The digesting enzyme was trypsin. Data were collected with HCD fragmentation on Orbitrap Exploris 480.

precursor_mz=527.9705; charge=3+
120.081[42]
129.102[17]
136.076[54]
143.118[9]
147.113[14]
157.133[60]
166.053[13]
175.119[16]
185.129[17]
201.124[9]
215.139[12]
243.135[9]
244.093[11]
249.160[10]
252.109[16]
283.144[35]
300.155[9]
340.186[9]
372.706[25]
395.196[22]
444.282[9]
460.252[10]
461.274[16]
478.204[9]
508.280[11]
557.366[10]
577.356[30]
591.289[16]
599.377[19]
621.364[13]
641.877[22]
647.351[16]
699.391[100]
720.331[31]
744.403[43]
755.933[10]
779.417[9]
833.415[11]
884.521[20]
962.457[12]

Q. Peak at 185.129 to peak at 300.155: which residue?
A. The gap amounts to 115.026; the matching residue is aspartate (D) at residue mass 115.027.

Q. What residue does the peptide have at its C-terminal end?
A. R (arginine).

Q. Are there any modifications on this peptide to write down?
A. No reportable modification.

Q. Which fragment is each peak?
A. 175.12 is y1+, 460.25 is y4+, 884.52 is y8+, 577.36 is y10++, 641.88 is y11++, 699.39 is y12++, 755.93 is y13++, 185.13 is b2+, 300.16 is b3+, 157.13 is a2+

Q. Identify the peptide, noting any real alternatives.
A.
- ALDEIRPITIEVGR: 99%
Probably co-isolated: NHPELELELITM[Oxidation]K [z=3] - 147.11 is y1+, 252.11 is b2+, 395.20 is y3+, 478.20 is b4+, 508.28 is y4+, 591.29 is b5+, 621.36 is y5+, 720.33 is b6+, 833.42 is b7+, 962.46 is b8+